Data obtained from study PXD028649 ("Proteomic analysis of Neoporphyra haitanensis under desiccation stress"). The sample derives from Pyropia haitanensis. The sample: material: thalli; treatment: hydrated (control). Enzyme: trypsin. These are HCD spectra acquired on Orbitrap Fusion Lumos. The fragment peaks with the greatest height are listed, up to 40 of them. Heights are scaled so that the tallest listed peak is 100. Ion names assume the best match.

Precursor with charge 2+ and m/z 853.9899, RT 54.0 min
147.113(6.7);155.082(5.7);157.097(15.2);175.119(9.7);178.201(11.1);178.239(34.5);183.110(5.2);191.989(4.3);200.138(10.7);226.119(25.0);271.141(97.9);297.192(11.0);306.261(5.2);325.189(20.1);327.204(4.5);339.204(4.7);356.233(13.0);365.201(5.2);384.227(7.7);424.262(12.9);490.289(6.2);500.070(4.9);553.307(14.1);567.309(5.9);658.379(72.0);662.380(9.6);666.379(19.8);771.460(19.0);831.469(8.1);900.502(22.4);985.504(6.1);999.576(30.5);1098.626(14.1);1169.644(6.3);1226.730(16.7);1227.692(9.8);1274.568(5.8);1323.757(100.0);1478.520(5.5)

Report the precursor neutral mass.
Using (m/z − 1.00728) × 2, the mass is 1705.965 Da.

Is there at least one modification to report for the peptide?
No, nothing to report.

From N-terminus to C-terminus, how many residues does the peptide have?
Number of residues: 17.

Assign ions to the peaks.
y1 +K 147.113; y4 +LTE 490.289; y6 +PA 658.379; y7 +L 771.460; y8 +E 900.502; y9 +V 999.576; y13 1323.757; y13++ 662.380; b2 +GV 157.097; b3 +N 271.141; b4 +L 384.227; a4 356.233; int(PG) 155.082; int(PGA) 226.119; int(NLP) 325.189; int(VNL) 327.204; int(LPGA) 339.204

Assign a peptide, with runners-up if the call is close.
GVNLPGAVVELPALTEK, probability 99%

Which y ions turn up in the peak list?
y1, y4, y6, y7, y8, y9 and y13.

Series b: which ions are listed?
b2, b3 and b4.